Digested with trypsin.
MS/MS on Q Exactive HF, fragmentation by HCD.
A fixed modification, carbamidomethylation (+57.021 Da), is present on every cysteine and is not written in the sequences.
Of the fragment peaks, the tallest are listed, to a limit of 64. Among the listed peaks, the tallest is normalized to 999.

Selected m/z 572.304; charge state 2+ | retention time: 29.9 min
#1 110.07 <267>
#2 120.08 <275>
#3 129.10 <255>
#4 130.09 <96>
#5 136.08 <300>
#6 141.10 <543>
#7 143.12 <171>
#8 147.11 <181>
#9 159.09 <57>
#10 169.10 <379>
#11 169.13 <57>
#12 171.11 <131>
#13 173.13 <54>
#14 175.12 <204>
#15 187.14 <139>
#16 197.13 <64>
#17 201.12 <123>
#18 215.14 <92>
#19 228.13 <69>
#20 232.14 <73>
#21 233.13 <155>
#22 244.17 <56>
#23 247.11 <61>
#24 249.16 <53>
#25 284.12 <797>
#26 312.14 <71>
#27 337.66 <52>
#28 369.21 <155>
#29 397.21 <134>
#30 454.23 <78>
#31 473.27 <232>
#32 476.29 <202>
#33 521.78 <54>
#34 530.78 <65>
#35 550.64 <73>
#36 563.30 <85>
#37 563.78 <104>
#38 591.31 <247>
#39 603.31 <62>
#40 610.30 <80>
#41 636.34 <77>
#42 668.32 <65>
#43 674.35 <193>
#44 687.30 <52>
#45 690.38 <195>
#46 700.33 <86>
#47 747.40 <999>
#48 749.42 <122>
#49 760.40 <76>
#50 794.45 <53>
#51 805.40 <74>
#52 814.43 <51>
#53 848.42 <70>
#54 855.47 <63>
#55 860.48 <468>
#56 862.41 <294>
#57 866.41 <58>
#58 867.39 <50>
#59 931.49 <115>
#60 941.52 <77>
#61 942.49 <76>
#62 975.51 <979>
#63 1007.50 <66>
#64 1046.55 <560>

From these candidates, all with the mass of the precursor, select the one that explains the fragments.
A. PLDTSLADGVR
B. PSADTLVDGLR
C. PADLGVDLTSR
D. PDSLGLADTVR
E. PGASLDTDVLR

Result: C, PADLGVDLTSR. A count of matched b and y ions gives 2 for A, 2 for B, 13 for C, 2 for D and 2 for E.

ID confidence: near certain
Labelled peaks:
- y1, 175.12
- y4, 476.29
- y5, 591.31
- y6, 690.38
- y7, 747.40
- y8, 860.48
- y9, 975.51
- y10, 1046.55
- b2, 169.10
- b3, 284.12
- b4, 397.21
- b5, 454.23
- b7, 668.32
- a2, 141.10
- a4, 369.21
- prec-18(2+), 563.30
- internal LG-28, 143.12
- internal LG, 171.11
- internal LT-28, 187.14
- internal LT-18, 197.13
- internal LT, 215.14